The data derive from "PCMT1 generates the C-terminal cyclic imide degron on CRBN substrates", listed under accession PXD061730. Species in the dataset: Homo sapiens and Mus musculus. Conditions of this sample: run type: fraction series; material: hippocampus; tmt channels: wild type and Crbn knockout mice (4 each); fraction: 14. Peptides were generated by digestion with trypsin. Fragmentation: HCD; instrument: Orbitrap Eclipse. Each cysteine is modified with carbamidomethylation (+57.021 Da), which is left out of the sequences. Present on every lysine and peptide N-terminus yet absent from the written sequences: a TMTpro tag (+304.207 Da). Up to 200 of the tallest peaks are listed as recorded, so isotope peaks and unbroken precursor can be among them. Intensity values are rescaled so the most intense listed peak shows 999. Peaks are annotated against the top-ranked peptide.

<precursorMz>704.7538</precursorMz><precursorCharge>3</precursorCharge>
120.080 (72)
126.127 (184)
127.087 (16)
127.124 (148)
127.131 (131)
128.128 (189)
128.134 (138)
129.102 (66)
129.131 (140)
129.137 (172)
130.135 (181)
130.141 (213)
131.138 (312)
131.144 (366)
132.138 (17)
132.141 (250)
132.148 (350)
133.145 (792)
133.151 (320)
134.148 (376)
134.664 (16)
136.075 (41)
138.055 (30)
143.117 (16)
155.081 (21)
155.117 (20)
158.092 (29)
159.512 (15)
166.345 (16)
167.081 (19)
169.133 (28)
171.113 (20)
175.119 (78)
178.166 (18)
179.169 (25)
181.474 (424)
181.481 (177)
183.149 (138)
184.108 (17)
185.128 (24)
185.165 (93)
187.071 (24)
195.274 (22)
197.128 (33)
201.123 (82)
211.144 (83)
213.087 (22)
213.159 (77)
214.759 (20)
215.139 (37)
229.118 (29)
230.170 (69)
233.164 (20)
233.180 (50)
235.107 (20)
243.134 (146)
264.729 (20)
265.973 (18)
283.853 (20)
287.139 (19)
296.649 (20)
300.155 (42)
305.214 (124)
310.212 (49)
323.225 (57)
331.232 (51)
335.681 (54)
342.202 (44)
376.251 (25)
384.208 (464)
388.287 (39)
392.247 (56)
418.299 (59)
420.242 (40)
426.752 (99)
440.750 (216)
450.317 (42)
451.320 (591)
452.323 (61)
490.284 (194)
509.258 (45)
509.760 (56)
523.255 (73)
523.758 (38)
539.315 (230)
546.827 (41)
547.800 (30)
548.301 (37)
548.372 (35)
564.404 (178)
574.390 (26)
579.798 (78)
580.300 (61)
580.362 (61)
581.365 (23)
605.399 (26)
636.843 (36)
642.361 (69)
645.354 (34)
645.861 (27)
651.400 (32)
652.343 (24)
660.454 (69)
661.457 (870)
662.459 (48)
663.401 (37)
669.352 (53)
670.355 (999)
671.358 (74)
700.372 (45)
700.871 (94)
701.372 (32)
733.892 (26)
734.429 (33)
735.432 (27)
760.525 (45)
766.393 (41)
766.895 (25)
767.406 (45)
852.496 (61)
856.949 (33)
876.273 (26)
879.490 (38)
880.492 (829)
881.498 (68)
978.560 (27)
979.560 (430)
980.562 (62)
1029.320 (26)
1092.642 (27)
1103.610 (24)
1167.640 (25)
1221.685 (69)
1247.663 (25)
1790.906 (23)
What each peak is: 451.320 = y1 +K, 564.404 = y2 +L, 661.457 = y3 +P, 331.232 = y3^2, 760.525 = y4 +V, 392.247 = b1 +S, 539.315 = b2 +F, 670.355 = b3 +M, 767.406 = b4 +P, 880.492 = b5 +I, 979.560 = b6 +V, 1092.642 = b7 +L, 1221.685 = b8 +E, 852.496 = y12-17^2, 652.343 = b3-18, 642.361 = a3, 169.133 = internal-VP-28, 183.149 = internal-PI-28, 185.165 = internal-IV-28, 197.128 = internal-VP, 211.144 = internal-PI, 213.159 = internal-IV, 215.139 = internal-LE-28, 243.134 = internal-LE, 310.212 = internal-PIV, 342.202 = internal-VLE, 120.080 = immonium F, 305.214 = whole tag, 126.127 = reporter ion, 127.124 = reporter ion, 127.131 = reporter ion, 128.128 = reporter ion, 128.134 = reporter ion, 129.131 = reporter ion, 129.137 = reporter ion, 130.135 = reporter ion, 130.141 = reporter ion, 131.138 = reporter ion, 131.144 = reporter ion, 132.138 = reporter ion, 132.141 = reporter ion, 132.148 = reporter ion, 133.145 = reporter ion, 133.151 = reporter ion, 134.148 = reporter ion, 452.323 = y1 isotope, 662.459 = y3 isotope, 671.358 = b3 isotope, 881.498 = b5 isotope, 980.562 = b6 isotope
Likeliest peptide: SFMPIVLEMVPLK
How sure: almost certain, 99%
PTMs: only the fixed ones | Molecular formula: C87[13C]14H168N16[15N]4O23S2 | Calculated monoisotopic mass: 2111.2384 Da | Mass error: +0.6 ppm | Share of listed intensity explained: 70% | Bond coverage: 12 of 12 | Termini: one end was not made by the enzyme | Stretches of unproven order: none